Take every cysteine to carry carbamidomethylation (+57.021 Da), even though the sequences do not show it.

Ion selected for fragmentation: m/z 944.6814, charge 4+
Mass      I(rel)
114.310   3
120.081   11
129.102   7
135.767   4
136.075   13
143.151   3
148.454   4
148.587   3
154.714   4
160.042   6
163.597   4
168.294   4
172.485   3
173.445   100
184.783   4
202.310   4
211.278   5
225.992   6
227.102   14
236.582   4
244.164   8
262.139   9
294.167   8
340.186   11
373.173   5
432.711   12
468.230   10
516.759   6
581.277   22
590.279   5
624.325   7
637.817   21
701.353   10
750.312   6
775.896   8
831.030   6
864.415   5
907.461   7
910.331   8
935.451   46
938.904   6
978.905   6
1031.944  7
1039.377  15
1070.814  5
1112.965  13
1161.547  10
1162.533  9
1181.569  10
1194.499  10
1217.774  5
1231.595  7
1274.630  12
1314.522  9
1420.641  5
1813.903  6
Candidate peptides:
1. RHPYFYAPELLYYANKYN[Deamidated]GVFQECCQAEDK selected as M+1 - medium
2. RHPYFYAPELLYYAN[Deamidated]KYNGVFQECCQAEDK selected as M+1 - very low
From protein: Albumin (ALB, P02769) | Observed mass: 3774.696 Da (M+1 peak)
Assigned peaks, taking the likeliest candidate: {"262.139": "y2", "590.279": "y5", "750.312": "y6", "910.331": "y7", "1039.377": "y8", "1314.522": "y10", "938.904": "y15²⁺", "1112.965": "y18²⁺", "1194.499": "y19²⁺", "1420.641": "y23²⁺", "294.167": "b2", "701.353": "b5", "864.415": "b6", "432.711": "b6²⁺", "935.451": "b7", "468.230": "b7²⁺", "516.759": "b8²⁺", "1161.547": "b9", "581.277": "b9²⁺", "1274.630": "b10", "637.817": "b10²⁺", "775.896": "b12²⁺", "1181.569": "b19²⁺", "129.102": "y1-H2O", "373.173": "y3-H2O", "907.461": "a7", "227.102": "PE internal", "340.186": "PEL internal", "120.081": "imm(F)", "136.075": "imm(Y)"}

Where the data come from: Species of origin: Homo sapiens. The sample: run type: medium control; material: liver extracellular matrix hydrogel without cells; medium: human liver extracellular matrix hydrogel. Peptides were generated by digestion with trypsin. Instrument: Orbitrap Fusion, HCD.